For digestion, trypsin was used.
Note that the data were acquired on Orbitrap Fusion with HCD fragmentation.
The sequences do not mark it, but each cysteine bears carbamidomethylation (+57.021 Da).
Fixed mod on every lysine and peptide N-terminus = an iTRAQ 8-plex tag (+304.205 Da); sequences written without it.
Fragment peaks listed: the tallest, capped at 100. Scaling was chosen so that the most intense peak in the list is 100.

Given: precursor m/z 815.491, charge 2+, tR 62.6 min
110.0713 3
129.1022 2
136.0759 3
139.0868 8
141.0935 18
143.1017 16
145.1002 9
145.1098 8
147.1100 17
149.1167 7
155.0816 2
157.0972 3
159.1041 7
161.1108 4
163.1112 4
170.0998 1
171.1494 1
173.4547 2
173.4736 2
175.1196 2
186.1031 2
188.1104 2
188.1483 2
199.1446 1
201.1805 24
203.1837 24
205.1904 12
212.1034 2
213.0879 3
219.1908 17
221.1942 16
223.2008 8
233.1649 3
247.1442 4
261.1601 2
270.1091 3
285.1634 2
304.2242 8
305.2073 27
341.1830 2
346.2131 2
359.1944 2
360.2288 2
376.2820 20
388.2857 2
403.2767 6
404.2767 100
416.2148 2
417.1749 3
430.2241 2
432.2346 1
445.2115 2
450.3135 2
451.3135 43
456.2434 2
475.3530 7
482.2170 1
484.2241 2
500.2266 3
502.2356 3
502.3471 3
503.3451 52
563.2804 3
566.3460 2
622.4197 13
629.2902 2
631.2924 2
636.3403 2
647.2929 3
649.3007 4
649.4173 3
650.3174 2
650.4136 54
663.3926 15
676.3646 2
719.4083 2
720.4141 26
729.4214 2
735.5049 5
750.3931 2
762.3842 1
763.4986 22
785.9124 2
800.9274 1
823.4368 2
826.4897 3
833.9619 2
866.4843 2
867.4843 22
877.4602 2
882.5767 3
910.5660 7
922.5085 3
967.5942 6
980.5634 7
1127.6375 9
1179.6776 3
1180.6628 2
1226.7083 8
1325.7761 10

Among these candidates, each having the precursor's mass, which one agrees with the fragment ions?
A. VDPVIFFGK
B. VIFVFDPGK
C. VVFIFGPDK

(C)
The b and y ion matches total 4 for A, 8 for B and 15 for C.

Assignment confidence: very strong
Marked peaks: 451.3135 (y1); 566.3460 (y2); 663.3926 (y3); 720.4141 (y4); 867.4843 (y5); 980.5634 (y6); 1127.6375 (y7); 1226.7083 (y8); 404.2767 (b1); 503.3451 (b2); 650.4136 (b3); 763.4986 (b4); 910.5660 (b5); 967.5942 (b6); 1179.6776 (b8); 376.2820 (a1); 475.3530 (a2); 622.4197 (a3); 735.5049 (a4); 882.5767 (a5); 155.0816 (int GP); 213.0879 (int PD); 233.1649 (int FI-CO); 247.1442 (int VF); 261.1601 (int FI); 270.1091 (int GPD); 360.2288 (int VFI); 417.1749 (int FGPD)